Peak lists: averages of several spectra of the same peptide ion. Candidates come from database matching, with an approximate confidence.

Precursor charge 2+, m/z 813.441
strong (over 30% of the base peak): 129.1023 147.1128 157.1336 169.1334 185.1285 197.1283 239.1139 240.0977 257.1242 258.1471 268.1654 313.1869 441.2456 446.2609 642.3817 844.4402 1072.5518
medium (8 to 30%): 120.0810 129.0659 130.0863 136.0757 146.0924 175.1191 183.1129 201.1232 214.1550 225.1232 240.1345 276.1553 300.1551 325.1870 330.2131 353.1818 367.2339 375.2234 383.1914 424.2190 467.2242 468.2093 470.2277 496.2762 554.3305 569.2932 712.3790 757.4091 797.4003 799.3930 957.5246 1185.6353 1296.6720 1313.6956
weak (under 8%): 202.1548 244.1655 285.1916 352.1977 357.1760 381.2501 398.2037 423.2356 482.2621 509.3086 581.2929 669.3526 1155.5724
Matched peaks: y1 +K = 147.11; y2 +E = 276.16; y3 +V = 375.22; y4 +A = 446.26; y6 +PV = 642.38; y7 +D = 757.41; y8 +S = 844.44; y9 +L = 957.52; y10 +D = 1072.55; y11 +I = 1185.64; y12 +Q = 1313.70; b2 +AL = 185.13; b3 +Q = 313.19; b4 +Q = 441.25; b5 +I = 554.33; b6 +D = 669.35; y1-H2O = 129.10; y1-NH3 = 130.09; y2-H2O = 258.15; y12-NH3 = 1296.67; y13-H2O²⁺ = 712.38; b4-H2O = 423.24; b4-NH3 = 424.22; a2 = 157.13; a3 = 285.19; int PV-CO = 169.13; int LS-H2O = 183.11; int PV = 197.13; int LS = 201.12; int QQ = 257.12; int PVA = 268.17; int AVE = 300.16; int QID = 357.18; int PVAV = 367.23; int DPVA = 383.19; int PVAVE = 496.28
Top candidate: ALQQIDLSDPVAVEK
Reliability: firm
Modified residues: none | Elemental formula: C71H120N18O25 | Explained intensity: 74% | Bond coverage: 12 of 14

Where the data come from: Taxonomy: Escherichia coli. Tandem mass spectra were obtained by HCD.